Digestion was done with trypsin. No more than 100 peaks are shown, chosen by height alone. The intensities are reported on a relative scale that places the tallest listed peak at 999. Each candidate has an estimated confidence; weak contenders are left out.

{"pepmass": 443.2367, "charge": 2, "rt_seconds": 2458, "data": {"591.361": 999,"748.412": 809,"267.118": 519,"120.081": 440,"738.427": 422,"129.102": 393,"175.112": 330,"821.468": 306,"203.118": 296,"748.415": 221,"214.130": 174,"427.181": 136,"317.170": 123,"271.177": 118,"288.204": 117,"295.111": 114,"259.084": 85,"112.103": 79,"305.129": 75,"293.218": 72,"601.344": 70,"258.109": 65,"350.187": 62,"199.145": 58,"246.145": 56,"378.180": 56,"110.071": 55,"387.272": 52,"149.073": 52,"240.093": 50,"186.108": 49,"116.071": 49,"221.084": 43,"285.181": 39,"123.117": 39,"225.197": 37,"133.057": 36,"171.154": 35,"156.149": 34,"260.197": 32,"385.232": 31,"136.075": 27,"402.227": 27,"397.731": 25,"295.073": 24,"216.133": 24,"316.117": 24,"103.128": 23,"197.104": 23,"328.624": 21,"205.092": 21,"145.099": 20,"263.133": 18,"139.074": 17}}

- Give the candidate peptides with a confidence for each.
  M[Oxidation]FFGVLR, 0.90

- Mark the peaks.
  120.081 (F immonium) | 267.118 (a2) | 271.177 (y2-NH3) | 288.204 (y2) | 295.111 (b2) | 378.180 (b3-CH4SO) | 387.272 (y3) | 591.361 (y5) | 738.427 (y6)

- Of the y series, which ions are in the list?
  y2, y3, y5 and y6.

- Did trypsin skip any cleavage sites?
  Missed cleavages: none.

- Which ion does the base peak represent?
  m/z 591.361 corresponds to y5, i.e. the last 5 residues (FGVLR), charge 1+.